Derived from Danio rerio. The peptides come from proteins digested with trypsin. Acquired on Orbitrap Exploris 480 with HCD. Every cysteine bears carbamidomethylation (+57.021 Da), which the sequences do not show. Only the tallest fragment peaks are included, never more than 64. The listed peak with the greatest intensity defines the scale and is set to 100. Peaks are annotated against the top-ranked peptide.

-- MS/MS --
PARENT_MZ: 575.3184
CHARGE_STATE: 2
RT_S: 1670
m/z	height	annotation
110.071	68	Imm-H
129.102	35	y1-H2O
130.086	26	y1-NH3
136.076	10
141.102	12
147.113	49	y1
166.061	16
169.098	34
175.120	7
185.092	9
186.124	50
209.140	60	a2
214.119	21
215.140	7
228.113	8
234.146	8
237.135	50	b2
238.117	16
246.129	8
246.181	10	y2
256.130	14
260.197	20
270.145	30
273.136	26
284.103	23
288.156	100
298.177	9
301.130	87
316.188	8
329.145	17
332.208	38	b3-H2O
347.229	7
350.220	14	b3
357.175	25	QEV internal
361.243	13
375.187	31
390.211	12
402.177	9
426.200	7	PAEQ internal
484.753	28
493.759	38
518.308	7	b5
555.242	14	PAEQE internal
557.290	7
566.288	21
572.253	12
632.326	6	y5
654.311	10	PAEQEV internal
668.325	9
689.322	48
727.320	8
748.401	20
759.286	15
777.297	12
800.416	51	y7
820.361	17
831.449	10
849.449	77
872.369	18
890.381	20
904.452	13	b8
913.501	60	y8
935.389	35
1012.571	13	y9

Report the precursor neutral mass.
Computed: 1148.622 Da. Method: (m/z − 1.00728) × 2.

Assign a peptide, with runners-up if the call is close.
HVLPAEQEVK (secure)
Further peaks fit a co-eluting peptide: NVDMPSDSQR, 2+, precursor 574.76. Ions: 175.120 (y1), 214.119 (b2), 329.145 (b3), 390.211 (y3), 689.322 (y6), 820.361 (y7), 935.389 (y8)